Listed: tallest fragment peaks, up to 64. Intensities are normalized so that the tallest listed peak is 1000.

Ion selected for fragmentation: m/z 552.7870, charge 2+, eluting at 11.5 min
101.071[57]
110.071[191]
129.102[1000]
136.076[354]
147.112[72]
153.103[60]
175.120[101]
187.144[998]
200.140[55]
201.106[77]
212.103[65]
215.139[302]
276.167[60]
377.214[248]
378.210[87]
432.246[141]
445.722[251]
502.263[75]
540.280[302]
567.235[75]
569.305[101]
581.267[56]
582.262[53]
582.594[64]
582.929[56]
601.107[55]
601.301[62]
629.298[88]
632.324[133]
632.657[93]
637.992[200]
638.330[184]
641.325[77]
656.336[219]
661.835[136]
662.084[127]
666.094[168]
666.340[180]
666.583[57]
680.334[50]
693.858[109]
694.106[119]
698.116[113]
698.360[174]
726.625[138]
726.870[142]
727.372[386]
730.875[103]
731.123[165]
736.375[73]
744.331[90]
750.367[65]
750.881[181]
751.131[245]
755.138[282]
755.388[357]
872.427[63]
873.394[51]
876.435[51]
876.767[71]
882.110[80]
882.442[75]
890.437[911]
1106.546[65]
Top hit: TLYASHGIDK
Confidence: secure
Competing matches: n/a
Formula: C49H77N13O16; Precursor error: -1.5 ppm; Matched intensity: 48%; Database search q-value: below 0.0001; Source protein: ROK family protein (Amuc_0097, B2ULP8); Protein's organism: Akkermansia muciniphila; Observed mass: 1103.559 Da; Residues whose order the peaks leave open: G7-D9
Fragment annotation: y(1) at 147.112, y(4) at 432.246, y(5) at 569.305, y(6) at 656.336, y(7) at 727.372, y(8) at 890.437, y(8)++ at 445.722, y(9)++ at 502.263, b(2) at 215.139, y(1)-H2O at 129.102, y(6)-H2O at 638.330, y(8)-H2O at 872.427, a(2) at 187.144, imm. H at 110.071, imm. Y at 136.076

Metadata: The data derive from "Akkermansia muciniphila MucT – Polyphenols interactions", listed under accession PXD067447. Taxonomy: Akkermansia muciniphila ATCC BAA-835. Recorded for this sample: strain: MucT (ATCC BAA-835); material: cells; medium: basal medium; treatment: vehicle control; time: 21 h. Proteolytic enzyme: trypsin. Fragmentation: HCD; instrument: Orbitrap Exploris 480.